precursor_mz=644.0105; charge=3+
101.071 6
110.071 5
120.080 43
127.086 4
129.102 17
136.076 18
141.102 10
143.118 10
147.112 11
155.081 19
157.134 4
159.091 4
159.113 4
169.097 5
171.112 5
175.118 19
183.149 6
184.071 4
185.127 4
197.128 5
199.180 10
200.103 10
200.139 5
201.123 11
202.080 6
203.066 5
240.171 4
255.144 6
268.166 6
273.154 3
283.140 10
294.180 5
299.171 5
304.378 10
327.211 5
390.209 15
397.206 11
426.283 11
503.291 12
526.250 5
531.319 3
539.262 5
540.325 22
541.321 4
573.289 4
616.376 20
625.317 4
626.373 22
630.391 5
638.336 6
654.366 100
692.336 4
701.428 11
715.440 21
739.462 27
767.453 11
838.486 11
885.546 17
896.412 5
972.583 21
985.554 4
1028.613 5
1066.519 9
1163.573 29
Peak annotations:
immonium F	120.080
b2-NH3^2+	127.086
y1-H2O	129.102
y1	147.112
internal IPG	268.166
y2	294.180
b3	327.211
internal PGIE	397.206
b4	426.283
internal PGIEE	526.250
y4	539.262
b5	540.325
y10-H2O^2+	573.289
internal PGIEEV	625.317
a6	626.373
y5	638.336
b6	654.366
b7	767.453
y7	896.412
y9	1066.519
y10	1163.573
Best match: RLGVNNIPGIEEVNMFK
Estimated probability: 0.99
Elemental formula: C85H140N24O25S
Calculated mass: 1929.0142 Da
Mass error: -2.4 ppm
Explained intensity: 46%
Source protein: Nascent polypeptide-associated complex subunit beta (PCOR1329_LOCUS74879, A0ABN9XA52)
Residues: 64-80
Precursor neutral mass: 1929.010 Da
Residues the ladder does not order: R1-G3, G9-I10, N14-M15

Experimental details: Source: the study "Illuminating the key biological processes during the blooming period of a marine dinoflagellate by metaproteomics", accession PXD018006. The sample was sourced from Prorocentrum donghaiense. Enzyme used for proteolysis: trypsin. Data were collected with HCD fragmentation on Q Exactive HF.